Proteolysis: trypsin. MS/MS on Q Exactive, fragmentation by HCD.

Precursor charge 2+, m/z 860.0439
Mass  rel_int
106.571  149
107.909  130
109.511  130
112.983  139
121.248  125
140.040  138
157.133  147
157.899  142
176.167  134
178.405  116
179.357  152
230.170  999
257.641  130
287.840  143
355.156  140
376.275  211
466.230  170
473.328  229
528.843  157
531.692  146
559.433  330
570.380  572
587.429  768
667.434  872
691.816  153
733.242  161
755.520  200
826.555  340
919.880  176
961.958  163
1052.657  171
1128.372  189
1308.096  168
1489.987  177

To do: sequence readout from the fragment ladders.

The precursor ion at m/z 860.0439 carries charge 2+, so its neutral mass is 1718.073 Da.

y series read C-terminus first; origin at water plus a proton (19.018):
y1 376.275: +357.257 = K(+229.16)
y2 473.328: +97.053 = P
y3 570.380: +97.052 = P
y4 667.434: +97.054 = P
MH+ - last y ion: 1051.65 = a gap, not read here

Reading from the N-terminal end, the b series starts at a proton (1.007):
b1 587.429: +586.422 = K(+229.16) with the terminal +229.16
b3 755.520: +168.091 = a gap, perhaps A + P
b4 826.555: +71.035 = A
b6 1052.657: +226.102 = a gap, perhaps E + P

These singly charged ions give only part of the sequence: (+229.16)-K(+229.16){168.091}A{226.102}PPPK(+229.16).

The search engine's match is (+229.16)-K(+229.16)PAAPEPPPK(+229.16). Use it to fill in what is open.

- PA: calculated 168.090, observed 168.091
- PE: calculated 226.095, observed 226.102
Calculated mass 1718.070 Da; observed 1718.073 Da.

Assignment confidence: secure
Identified fragments:
intact tag: 230.170
y1: 376.275
internal PAAPE: 466.230
y2: 473.328
a1: 559.433
y3: 570.380
b1: 587.429
y4: 667.434
b3: 755.520
b4: 826.555
b6: 1052.657